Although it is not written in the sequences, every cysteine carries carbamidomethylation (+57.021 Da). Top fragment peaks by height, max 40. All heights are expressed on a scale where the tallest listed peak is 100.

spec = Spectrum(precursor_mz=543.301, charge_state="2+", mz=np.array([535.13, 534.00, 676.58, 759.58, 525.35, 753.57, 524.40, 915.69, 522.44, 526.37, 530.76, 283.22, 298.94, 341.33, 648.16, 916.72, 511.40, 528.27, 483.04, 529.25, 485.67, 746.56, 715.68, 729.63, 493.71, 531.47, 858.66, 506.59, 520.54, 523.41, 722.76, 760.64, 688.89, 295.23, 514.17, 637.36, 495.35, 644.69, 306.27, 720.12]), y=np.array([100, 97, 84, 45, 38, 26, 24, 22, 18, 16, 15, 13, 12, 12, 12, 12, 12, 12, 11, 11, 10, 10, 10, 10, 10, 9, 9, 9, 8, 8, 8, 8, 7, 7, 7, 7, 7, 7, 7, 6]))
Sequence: VAGVDDLGLAR
Confidence in the match: confident
PTMs: none
Theoretical neutral mass: 1084.5877 Da
Cleavages seen: 4 of 10
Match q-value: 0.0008
Stretches of unproven order: V1-A2, D6-R11
Fragment assignments: {"y3-H2O": 341.33, "prec-H2O++": 534.00, "y6": 644.69, "y7": 759.58, "y7 isotope": 760.64, "y8": 858.66, "y9": 915.69, "y9 isotope": 916.72}

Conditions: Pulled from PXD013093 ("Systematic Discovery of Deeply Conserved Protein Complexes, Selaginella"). Origin (species): Selaginella moellendorffii. Sample conditions: run type: fraction series; material: green tissue; extract: native protein extract, size exclusion chromatography; fraction: SEC fraction 33. Proteolysis was carried out with trypsin. MS/MS acquired on Orbitrap Fusion Lumos. Fragment masses are of low resolution, good to about 0.5 m/z.